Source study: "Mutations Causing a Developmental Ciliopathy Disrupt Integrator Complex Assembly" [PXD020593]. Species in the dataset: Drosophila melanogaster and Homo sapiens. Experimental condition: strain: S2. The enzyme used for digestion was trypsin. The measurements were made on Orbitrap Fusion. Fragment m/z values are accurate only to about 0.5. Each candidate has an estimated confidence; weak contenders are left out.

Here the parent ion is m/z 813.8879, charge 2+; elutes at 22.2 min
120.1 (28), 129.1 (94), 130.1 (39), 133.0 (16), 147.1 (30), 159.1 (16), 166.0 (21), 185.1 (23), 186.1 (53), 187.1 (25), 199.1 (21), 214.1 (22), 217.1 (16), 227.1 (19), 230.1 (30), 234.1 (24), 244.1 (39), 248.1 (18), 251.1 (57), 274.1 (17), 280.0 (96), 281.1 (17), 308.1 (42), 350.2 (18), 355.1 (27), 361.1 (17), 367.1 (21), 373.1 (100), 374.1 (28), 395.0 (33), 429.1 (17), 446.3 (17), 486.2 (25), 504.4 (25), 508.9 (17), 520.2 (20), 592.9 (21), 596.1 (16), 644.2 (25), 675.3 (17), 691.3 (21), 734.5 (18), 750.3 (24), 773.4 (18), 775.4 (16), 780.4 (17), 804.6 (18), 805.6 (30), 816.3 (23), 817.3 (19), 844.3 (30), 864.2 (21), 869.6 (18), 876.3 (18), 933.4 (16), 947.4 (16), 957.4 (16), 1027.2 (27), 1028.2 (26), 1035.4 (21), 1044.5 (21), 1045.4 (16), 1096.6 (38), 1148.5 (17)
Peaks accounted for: 147.1 = y1 +K | 373.1 = y3 +PE | 486.2 = y4 +L | 644.2 = y6 +SA | 773.4 = y7 +E | 844.3 = y8 +A | 957.4 = y9 +L | 1044.5 = y10 +S | 308.1 = b2 +C(cam)F | 395.0 = b3 +S | 129.1 = y1-H2O | 355.1 = y3-H2O | 133.0 = a1 | 280.0 = a2 | 367.1 = a3 | 120.1 = immonium F | 374.1 = y3 isotope | 1045.4 = y10 isotope
Likeliest peptide: C(cam)FSSTSLAESALPEK - 0.99
Mods: carbamidomethylation on C1 | Molecular formula: C69H111N17O26S | Share of listed intensity explained: 39% | Backbone bonds with an ion: 10 of 14 | Source protein: DNA repair protein XRCC1 (XRCC1, Q9UB07) | Protein positions: 108-122 | Taxon: Drosophila melanogaster | Observed mass: 1625.761 Da | Stretches of unproven order: C1-F2, S4-T5, S10-A11, P13-E14